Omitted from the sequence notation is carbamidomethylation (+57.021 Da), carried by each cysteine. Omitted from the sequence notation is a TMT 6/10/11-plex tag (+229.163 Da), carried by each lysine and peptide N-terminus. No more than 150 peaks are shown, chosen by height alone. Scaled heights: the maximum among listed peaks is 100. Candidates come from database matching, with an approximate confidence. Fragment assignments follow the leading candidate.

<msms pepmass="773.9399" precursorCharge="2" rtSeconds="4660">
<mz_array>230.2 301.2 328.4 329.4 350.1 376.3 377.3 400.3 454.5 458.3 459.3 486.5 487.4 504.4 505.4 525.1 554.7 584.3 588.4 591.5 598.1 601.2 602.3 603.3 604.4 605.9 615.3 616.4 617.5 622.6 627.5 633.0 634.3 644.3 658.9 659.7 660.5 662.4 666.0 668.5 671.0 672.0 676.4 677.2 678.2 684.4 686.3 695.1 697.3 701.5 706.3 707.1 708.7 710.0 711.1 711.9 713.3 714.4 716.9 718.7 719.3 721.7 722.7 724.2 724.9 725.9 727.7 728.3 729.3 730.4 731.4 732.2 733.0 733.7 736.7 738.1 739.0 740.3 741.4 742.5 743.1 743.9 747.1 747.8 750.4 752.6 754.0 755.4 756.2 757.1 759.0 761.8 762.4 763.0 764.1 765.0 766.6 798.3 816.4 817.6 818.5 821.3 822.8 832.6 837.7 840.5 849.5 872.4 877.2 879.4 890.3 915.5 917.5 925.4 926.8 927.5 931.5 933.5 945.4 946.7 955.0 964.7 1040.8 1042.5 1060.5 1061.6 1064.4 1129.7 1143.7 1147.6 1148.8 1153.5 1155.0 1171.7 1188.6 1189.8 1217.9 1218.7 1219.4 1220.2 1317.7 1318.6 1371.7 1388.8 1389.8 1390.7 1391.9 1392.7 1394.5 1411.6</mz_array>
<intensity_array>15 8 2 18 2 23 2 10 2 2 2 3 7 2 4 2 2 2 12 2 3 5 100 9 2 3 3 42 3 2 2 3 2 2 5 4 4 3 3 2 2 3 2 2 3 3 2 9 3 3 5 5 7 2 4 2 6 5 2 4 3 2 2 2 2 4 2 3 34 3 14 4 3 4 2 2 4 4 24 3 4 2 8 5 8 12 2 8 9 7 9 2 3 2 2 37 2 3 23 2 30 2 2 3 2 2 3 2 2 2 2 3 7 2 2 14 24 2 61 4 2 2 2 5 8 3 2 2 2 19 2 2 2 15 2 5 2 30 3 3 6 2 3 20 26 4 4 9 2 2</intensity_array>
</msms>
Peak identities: y1 376.3; y2 505.4; y3 602.3; y4 731.4; y5 818.5; y6 931.5; y7 1060.5; y8 1147.6; y9 1218.7; b1 329.4; b2 400.3; b4 616.4; b5 729.3; b6 816.4; b7 945.4; b9 1171.7; y8-H2O 1129.7; b7-H2O 927.5; b9-H2O 1153.5; a1 301.2; a4 588.4; parent-H2O^2 765.0; y1 iso1 377.3; y3 iso1 603.3; b4 iso1 617.5; b5 iso1 730.4; y4 iso1 732.2; b6 iso1 817.6; y7 iso1 1061.6; y8 iso1 1148.8
Candidate: VASELSEPEK
Match probability: 0.99
Runners-up: none
Molecular formula: C62[13C]8H117N13[15N]2O23 | Mass error: -0.2 ppm | Explained intensity: 55% | Bonds covered: 9 of 9 | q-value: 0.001 | Protein's organism: Paratrimastix pyriformis | Specificity: one end was not made by the enzyme

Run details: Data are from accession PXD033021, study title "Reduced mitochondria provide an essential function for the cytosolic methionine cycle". In terms of species, the sample is from Paratrimastix pyriformis. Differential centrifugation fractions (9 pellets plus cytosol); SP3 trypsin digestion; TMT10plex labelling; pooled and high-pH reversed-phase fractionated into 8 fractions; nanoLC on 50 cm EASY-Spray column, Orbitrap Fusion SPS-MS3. Sample conditions: material: cells; tmt channels: differential centrifugation subcellular fractions (LOPIT). Digestion was done with trypsin. Fragment spectra were generated by CID and measured on Orbitrap Fusion. Low-resolution MS/MS; allow 0.5 m/z on fragment masses.